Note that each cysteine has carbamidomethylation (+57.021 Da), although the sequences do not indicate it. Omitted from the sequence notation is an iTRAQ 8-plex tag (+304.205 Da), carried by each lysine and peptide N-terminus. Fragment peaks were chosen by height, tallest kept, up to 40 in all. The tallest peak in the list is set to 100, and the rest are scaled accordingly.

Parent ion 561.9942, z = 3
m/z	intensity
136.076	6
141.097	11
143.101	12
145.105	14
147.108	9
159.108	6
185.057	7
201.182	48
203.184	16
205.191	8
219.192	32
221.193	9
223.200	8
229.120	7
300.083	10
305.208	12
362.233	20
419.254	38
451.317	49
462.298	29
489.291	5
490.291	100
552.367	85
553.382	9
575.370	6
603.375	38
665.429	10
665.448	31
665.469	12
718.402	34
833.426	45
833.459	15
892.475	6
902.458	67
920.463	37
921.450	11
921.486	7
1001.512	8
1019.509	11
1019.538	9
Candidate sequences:
#1 GGAIDDSVITK | almost certain, 99%
Mods: only the fixed ones
Calculated monoisotopic mass: 1682.9664 Da
Mass error: -3.4 ppm
Matched intensity: 57%
Bond coverage: 10 of 10
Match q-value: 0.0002
Measured neutral mass: 1682.961 Da
Ions assigned:
- 490.291: b3
- 552.367: y2
- 451.317: y1
- 833.426: b6
- 603.375: b4
- 419.254: b2
- 920.463: b7
- 718.402: b5
- 665.448: y3
- 462.298: a3
- 362.233: b1
- 1001.512: b8-H2O

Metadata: Source organism: Arachis hypogaea. Experimental condition: run type: fraction series; material: shell; extract: high-pH reversed-phase peptide fraction; itraq channels: mixed treatment conditions. The peptides result from digestion with trypsin. Spectrometer: TripleTOF 5600.